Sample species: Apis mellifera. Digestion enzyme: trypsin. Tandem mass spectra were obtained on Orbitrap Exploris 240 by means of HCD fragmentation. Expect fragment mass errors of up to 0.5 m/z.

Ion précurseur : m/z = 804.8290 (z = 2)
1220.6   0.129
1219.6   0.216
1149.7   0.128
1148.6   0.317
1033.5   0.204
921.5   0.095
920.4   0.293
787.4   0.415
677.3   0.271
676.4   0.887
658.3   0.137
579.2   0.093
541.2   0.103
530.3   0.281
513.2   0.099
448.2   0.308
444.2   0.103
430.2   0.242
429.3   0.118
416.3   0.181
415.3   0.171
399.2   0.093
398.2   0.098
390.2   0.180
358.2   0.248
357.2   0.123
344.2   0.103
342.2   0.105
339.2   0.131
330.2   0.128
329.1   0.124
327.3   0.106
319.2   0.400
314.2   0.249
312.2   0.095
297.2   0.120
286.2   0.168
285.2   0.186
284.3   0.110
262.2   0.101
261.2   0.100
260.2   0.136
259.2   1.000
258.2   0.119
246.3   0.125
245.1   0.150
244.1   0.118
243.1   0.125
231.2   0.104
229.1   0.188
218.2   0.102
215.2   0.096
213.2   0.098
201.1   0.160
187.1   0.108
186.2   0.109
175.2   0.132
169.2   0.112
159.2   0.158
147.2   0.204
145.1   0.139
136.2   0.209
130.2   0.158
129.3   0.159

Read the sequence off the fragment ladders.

Given a precursor m/z of 804.8290 and a charge of 2+, the neutral mass equals 1607.643 Da.

With water plus a proton (19.018) as the starting point, the y ladder from the C-terminus reads:
y1 147.2: +128.2 = K/Q
y2 262.2: +115.0 = D
y3 319.2: +57.0 = G
y4 448.2: +129.0 = E
y5 579.2: +131.0 = M
y6 676.4: +97.2 = P
y8 920.4: +244.0 = tentatively D + E, or F + P, or L/I + M, or M(+15.99) + P, order unknown
y9 1033.5: +113.1 = L/I
y10 1148.6: +115.1 = D
y11 1219.6: +71.0 = A
Whole peptide (MH+) minus the last y ion: 389.1 = a gap of unknown composition

b ladder from the N-terminus, baseline proton = 1.007:
b2 145.1: +144.1 = tentatively G + S, order unknown
b3 259.2: +114.1 = N
b4 390.2: +131.0 = M

Sequence with mass gaps: [144.1 Da]NMADL[244.0 Da]PMEGD(K/Q). L is written for L/I.

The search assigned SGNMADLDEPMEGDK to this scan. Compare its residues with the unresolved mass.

144.1: SG, 144.053 by calculation
244.0: DE, 244.070 by calculation
Calculated mass 1607.644 Da; observed 1607.643 Da.

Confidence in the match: very strong
What each peak is: b2 = 145.1, y1 = 147.2, a3 = 231.2, b3 = 259.2, y2 = 262.2, y3 = 319.2, b4 = 390.2, y4-H2O = 430.2, b5-NH3 = 444.2, y4 = 448.2, y5 = 579.2, y6-H2O = 658.3, y6 = 676.4, y6 13C = 677.3, b8-NH3 or y7-H2O = 787.4, y8 = 920.4, y8 13C = 921.5, y9 = 1033.5, y10 = 1148.6, y10 13C = 1149.7, y11 = 1219.6, y11 13C = 1220.6